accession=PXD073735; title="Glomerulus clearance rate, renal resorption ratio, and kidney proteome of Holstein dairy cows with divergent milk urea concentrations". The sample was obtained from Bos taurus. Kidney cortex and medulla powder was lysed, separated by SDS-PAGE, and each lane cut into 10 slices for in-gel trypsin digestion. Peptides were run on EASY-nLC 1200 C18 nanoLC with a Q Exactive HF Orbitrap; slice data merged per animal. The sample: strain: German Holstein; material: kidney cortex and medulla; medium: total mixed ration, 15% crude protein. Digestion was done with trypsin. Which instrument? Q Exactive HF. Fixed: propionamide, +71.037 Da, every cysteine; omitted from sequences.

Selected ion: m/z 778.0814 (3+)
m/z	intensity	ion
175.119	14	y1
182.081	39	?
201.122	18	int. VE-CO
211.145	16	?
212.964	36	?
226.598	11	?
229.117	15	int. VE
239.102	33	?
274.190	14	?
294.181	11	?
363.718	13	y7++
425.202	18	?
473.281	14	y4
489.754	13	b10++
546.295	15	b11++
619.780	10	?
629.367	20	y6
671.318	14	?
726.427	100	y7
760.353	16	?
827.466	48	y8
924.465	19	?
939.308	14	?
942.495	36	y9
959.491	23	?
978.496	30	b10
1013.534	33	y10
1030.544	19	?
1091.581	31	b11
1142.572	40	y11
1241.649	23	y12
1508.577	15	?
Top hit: APASKAFTGFIVEADTPGVQIGR (0.90)
Modifications: none | Intensity explained: 60% | Bond coverage: 10 of 22 | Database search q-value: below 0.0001 | From protein: Medium-chain specific acyl-CoA dehydrogenase, mitochondrial (ACADM, Q3SZB4) | Position in protein: 213-235 | Precursor neutral mass: 2331.222 Da | Order not shown by the fragments: A1-F10, G18-V19, Q20-G22